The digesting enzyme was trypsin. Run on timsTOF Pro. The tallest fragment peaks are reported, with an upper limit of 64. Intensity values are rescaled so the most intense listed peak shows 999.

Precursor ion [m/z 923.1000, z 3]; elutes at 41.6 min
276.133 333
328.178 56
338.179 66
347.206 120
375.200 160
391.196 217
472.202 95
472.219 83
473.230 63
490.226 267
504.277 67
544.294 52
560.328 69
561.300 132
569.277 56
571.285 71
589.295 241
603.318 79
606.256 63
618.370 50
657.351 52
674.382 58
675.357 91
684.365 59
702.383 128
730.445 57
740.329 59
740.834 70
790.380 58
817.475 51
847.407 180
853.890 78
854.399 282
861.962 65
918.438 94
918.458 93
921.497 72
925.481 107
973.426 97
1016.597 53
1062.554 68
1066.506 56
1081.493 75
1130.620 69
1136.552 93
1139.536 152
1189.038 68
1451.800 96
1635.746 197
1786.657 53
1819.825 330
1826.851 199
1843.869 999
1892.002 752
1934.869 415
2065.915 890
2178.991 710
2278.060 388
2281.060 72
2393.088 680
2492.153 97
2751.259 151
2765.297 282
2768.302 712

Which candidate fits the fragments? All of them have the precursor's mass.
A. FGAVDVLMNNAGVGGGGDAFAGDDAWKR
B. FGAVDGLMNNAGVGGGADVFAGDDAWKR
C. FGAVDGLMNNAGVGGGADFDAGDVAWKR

The answer is A. Matched b and y fragment ions: 22 for A, 13 for B and 8 for C.

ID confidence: 0.99
Marked peaks: b3 = 276.133 | y5++ = 338.179 | a4 = 347.206 | b4 = 375.200 | b5-H2O = 472.219 | b5 = 490.226 | y4 = 560.328 | a6 = 561.300 | b6-H2O = 571.285 | b6 = 589.295 | y5-H2O = 657.351 | a7 = 674.382 | y5 = 675.357 | b7-H2O = 684.365 | b7 = 702.383 | y15++ = 740.329 | y15++ isotope = 740.834 | y6 = 790.380 | y7 = 847.407 | y18++ = 853.890 | y8 = 918.438 | y22-NH3++ = 1081.493 | y10 = 1136.552 | y23++ = 1139.536 | y17 = 1635.746 | y20 = 1934.869 | y21 = 2065.915 | y22 = 2178.991 | y23 = 2278.060 | y24 = 2393.088 | y25 = 2492.153